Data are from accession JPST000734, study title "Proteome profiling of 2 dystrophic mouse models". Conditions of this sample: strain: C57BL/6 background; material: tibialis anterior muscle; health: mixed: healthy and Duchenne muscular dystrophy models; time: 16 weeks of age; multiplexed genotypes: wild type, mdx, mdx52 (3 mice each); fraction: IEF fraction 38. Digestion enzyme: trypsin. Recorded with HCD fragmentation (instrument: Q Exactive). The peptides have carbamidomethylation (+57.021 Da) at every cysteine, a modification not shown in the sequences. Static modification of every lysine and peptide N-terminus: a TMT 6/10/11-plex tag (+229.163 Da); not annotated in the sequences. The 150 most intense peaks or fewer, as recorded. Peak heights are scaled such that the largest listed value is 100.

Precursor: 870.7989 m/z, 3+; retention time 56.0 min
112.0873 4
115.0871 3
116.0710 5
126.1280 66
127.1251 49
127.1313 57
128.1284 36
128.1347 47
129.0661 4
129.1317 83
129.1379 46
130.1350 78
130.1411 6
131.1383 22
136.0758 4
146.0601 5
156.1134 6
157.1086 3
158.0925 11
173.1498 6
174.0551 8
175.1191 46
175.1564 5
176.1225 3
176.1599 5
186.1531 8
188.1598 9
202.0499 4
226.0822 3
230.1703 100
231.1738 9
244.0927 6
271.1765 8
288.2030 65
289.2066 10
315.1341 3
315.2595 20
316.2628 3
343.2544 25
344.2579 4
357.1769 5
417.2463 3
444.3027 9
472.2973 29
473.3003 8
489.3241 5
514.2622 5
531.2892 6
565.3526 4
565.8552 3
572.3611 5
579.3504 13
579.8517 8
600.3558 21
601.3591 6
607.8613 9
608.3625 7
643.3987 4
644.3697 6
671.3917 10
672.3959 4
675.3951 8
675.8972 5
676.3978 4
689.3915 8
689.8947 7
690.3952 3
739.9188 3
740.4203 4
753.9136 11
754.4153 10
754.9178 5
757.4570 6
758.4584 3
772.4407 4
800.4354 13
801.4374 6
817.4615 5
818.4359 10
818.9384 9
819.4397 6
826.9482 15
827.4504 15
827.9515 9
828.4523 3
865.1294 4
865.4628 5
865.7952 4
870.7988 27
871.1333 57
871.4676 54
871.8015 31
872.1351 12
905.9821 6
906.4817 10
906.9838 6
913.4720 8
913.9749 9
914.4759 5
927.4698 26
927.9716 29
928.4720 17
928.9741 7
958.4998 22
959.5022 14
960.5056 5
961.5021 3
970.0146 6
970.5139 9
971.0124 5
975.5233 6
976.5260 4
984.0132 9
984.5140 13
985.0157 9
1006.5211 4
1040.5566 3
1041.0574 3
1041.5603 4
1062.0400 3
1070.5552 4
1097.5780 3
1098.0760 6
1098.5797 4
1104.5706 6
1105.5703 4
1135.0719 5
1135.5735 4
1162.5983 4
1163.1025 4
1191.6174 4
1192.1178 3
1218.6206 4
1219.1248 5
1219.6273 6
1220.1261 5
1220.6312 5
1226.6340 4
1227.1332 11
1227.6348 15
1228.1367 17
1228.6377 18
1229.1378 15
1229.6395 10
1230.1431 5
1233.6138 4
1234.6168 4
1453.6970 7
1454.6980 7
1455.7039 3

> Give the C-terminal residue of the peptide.
Arginine (R).

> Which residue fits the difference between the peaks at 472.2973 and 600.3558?
Spacing 128.0585 -> glutamine (Q), residue mass 128.0586.

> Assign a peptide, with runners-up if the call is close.
LEQAEKGYEEW[Dioxidation]LLNEIR
Probability: 0.90

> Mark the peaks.
230.17: intact tag, 129.13: reporter ion, 130.14: reporter ion, 126.13: reporter ion, 288.20: y2, 871.13: precursor(3+) M+1, 127.13: reporter ion, 871.47: precursor(3+) M+2, 127.13: reporter ion, 128.13: reporter ion, 129.14: reporter ion, 175.12: y1, 128.13: reporter ion, 871.80: precursor(3+) M+3, 472.30: b2, 927.97: b11(2+) M+1, 870.80: precursor(3+), 927.47: b11(2+), 343.25: b1, 958.50: y7-17, 131.14: reporter ion, 600.36: b3, 315.26: a1, 928.47: b11(2+) M+2, 959.50: y7-17 M+1, 579.35: b6(2+), 800.44: b5, 984.51: b12(2+) M+1, 753.91: b9(2+), 158.09: y1-17, 671.39: b4, 754.42: b9(2+) M+1, 289.21: y2 M+1, 818.44: b10(2+), 906.48: y12(2+) M+1, 985.02: b12(2+) M+2, 818.94: b10(2+) M+1, 607.86: b7(2+), 231.17: intact tag M+1, 444.30: a2, 984.01: b12(2+), 271.18: y2-17, 579.85: b6(2+) M+1, 689.39: b8(2+), 473.30: b2 M+1, 689.89: b8(2+) M+1, 1453.70: y11, 1454.70: y11 M+1, 608.36: b7(2+) M+1, 928.97: b11(2+) M+3, 244.09: int NE, 531.29: y4, 1104.57: y8, 975.52: y7, 601.36: b3 M+1, 130.14: reporter ion, 801.44: b5 M+1, 906.98: y12(2+) M+2, 757.46: y6, 1098.08: b14(2+) M+1, 644.37: y5, 819.44: b10(2+) M+2, 905.98: y12(2+), 865.46: precursor-17(3+) M+1, 357.18: int LNE, 960.51: y7-17 M+2, 572.36: a3, 514.26: y4-17, 754.92: b9(2+) M+2, 672.40: b4 M+1, 1105.57: y8 M+1, 865.13: precursor-17(3+), 772.44: a5, 1098.58: b14(2+) M+2, 1234.62: y9 M+1, 112.09: immonium R-17, 344.26: b1 M+1, 643.40: a4, 1041.56: b13(2+) M+2, 865.80: precursor-17(3+) M+2, 1233.61: y9, 976.53: y7 M+1, 136.08: immonium Y, 1097.58: b14(2+), 1040.56: b13(2+), 1455.70: y11 M+2, 417.25: y3, 316.26: a1 M+1, 1041.06: b13(2+) M+1, 226.08: int NE-18, 961.50: y7-17 M+3, 758.46: y6 M+1, 157.11: y1-18, 690.40: b8(2+) M+2, 176.12: y1 M+1

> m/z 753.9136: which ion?
Identity of m/z 753.9136: b9(2+) - the first 9 residues (LEQAEKGYE), charge 2+.

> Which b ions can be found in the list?
b1, b2, b3, b4, b5, b6, b7, b8, b9, b10, b11, b12, b13 and b14.

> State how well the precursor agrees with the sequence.
Calculated m/z 870.7987 implies an error of +0.2 ppm.

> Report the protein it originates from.
Alpha-actinin-1 (Actn1, Q7TPR4), residues 371 to 387; it is shared, with other genes numbering 2.